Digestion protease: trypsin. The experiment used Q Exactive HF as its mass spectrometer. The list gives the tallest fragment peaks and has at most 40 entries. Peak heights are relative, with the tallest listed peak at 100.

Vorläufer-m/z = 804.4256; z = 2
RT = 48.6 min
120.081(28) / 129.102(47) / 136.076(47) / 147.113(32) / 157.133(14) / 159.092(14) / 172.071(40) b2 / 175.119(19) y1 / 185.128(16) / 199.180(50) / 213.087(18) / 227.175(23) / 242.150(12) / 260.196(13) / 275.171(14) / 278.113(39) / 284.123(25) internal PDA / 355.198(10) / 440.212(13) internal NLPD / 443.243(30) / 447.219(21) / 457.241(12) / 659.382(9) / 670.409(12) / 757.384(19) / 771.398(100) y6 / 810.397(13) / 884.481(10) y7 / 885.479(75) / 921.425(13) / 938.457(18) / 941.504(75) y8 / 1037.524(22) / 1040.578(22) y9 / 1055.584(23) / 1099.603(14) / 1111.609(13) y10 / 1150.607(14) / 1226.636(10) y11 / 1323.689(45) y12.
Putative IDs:
* GNLPDAVGIPEEQLR	99%
PTMs: none | Elemental formula: C69H114N20O24 | Calculated monoisotopic mass: 1606.8315 Da | Mass error: +3.2 ppm | Backbone bonds with an ion: 9 of 14 | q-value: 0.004 | Observed mass: 1606.837 Da | Termini: one end was not made by the enzyme | Stretches of unproven order: G1-N2, P10-L14